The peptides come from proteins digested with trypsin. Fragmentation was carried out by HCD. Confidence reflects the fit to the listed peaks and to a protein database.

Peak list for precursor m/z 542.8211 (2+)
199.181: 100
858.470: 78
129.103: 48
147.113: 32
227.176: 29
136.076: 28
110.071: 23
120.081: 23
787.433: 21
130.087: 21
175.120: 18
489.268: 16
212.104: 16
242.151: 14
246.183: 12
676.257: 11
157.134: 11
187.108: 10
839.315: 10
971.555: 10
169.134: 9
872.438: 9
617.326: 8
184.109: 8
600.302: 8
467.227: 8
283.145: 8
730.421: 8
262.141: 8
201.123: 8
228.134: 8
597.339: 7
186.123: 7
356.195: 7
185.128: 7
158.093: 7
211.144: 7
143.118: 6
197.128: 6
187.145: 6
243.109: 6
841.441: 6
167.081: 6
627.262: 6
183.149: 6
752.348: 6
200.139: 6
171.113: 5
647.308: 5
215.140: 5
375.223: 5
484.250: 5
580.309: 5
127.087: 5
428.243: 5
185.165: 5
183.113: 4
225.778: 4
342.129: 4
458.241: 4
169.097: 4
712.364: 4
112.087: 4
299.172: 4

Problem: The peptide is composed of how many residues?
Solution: 10 amino acid residues.

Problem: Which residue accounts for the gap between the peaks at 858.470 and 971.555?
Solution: The step is 113.085; leucine or isoleucine (L/I) has residue mass 113.084 and matches it.

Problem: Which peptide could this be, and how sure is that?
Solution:
1. IIAGLQNLDK [firm, 99%]

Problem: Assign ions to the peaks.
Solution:
mz,ion
129.103,y1-18
130.087,y1-17
143.118,int. GL-28
147.113,y1
157.134,int. IA-28
171.113,int. GL
185.128,int. IA
199.181,a2
200.139,int. NL-28
227.176,b2
228.134,int. NL
242.151,int. LQ
243.109,int. QN
262.141,y2
299.172,int. GLQ
356.195,int. LQN
375.223,y3
489.268,y4
600.302,y5-17
617.326,y5
787.433,y7
841.441,y8-17
858.470,y8
971.555,y9

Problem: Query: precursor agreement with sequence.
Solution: Theory gives m/z 542.8217; the error is then -1.1 ppm.

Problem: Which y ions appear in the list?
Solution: y1, y2, y3, y4, y5, y7, y8 and y9.

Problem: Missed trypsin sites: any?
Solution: Count: 0.